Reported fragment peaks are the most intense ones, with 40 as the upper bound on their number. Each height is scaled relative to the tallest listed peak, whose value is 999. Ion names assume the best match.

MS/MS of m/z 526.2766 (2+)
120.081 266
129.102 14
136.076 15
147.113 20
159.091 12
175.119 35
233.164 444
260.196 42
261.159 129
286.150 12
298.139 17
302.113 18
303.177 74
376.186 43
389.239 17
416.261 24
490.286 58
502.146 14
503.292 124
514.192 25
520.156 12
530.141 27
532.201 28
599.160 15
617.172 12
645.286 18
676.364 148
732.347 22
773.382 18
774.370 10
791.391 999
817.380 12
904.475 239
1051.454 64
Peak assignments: 147.113 [y1+ +K], 260.196 [y2+ +L], 389.239 [y3+ +E], 490.286 [y4+ +T], 676.364 [y5+ +W], 791.391 [y6+ +D], 904.475 [y7+ +L], 261.159 [b2+ +FL], 376.186 [b3+ +D], 129.102 [y1-H2O+], 773.382 [y6-H2O+], 774.370 [y6-NH3+], 233.164 [a2+], 302.113 [internal DW], 532.201 [internal DWTE], 120.081 [immonium F], 159.091 [immonium W]
Candidate sequences:
1. FLDWTELK - 0.99
Theoretical neutral mass: 1050.5386 Da
Mass error: +0.0 ppm
Matched intensity: 83%
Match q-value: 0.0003
From protein: Supervillin (Svil, Q8K4L3)
Protein's organism: Mus musculus
Precursor neutral mass: 1050.539 Da
Order not fixed by the main ion series: none

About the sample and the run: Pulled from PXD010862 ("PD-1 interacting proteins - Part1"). Taxon: Mus musculus. Short-term expanded CD4+ T cells were lysed in n-dodecyl-β-maltoside buffer. Affinity purification was on Strep-Tactin beads with D-biotin elution, then tryptic digestion. Analysis was on an Orbitrap Fusion Lumos using DDA HCD for the spectral library and SWATH-MS for quantification. Experimental condition: material: CD4+ effector T cells; extract: Strep-Tactin affinity purification of PD-1 complexes. The digestion used trypsin. Mass spectrometer: Orbitrap Fusion Lumos. Peaks come from MaxQuant's processed lists, in which most multiply charged fragments are given as 1+.